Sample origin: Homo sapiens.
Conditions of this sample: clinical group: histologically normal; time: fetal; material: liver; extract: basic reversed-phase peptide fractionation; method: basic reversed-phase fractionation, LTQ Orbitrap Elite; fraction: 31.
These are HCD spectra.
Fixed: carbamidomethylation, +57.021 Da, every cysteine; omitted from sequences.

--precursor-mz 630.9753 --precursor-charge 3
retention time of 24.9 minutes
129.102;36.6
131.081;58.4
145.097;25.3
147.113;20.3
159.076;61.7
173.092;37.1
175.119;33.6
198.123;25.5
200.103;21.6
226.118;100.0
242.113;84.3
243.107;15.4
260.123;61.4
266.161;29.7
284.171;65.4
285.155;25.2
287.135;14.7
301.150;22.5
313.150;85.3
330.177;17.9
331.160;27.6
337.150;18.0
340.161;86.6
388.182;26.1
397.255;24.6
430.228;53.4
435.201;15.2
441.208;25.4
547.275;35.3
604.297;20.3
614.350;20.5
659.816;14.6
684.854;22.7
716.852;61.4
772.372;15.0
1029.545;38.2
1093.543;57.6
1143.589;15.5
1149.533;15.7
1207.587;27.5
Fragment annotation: 147.113 y1; 284.171 y2; 397.255 y3; 1093.543 y9; 547.275 y9^2; 1207.587 y10; 604.297 y10^2; 716.852 y12^2; 159.076 b2; 260.123 b3; 331.160 b4; 129.102 y1-H2O; 266.161 y2-H2O; 1029.545 y9-CH4SO; 1143.589 y10-CH4SO; 659.816 y11-NH3^2; 684.854 y12-CH4SO^2; 772.372 y13-NH3^2; 242.113 b3-H2O; 313.150 b4-H2O; 441.208 b5-H2O; 131.081 a2; 145.097 int AT-CO; 173.092 int AT; 198.123 int QP-CO; 200.103 int AQ; 226.118 int QP; 243.107 int QN; 301.150 int TAQ; 340.161 int PQN
Potential peptides:
1. SATAQPQNPDM[+15.9949]THVIHK (confidence 99%)
Modifications: oxidation on M11; Molecular formula: C79H127N25O27S; Precursor error: -0.7 ppm; Share of listed intensity explained: 84%; Cleavages seen: 9 of 16; Protein: Endoplasmic reticulum-Golgi intermediate compartment protein 1 (ERGIC1, Q969X5); Location: 136-152; Organism: Homo sapiens; Precursor neutral mass: 1889.904 Da; Residues whose order the peaks leave open: S1-A2, P6-Q7, P9-V14